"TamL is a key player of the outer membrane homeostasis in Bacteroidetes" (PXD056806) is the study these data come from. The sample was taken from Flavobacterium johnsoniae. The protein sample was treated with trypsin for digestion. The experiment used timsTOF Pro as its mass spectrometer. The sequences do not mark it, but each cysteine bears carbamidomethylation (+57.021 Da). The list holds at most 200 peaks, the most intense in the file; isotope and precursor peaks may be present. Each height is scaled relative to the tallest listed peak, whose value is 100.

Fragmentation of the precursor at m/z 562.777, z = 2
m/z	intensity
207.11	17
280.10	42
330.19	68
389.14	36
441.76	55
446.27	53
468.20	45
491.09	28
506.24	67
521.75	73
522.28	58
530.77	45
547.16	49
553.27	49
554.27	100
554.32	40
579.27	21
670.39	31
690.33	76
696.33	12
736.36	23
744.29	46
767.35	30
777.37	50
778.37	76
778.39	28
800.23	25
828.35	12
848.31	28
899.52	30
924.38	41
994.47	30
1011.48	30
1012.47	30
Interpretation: ISFSHYNTR
Match confidence: 0.99
Next best: none
Matched intensity: 30%
Backbone bonds with an ion: 4 of 8
Fragment ions:
- 553.27: y4+
- 690.33: y5+
- 777.37: y6+
- 1011.48: y8+
- 506.24: y8++
- 330.19: b3-H2O+
- 554.27: precursor-NH3++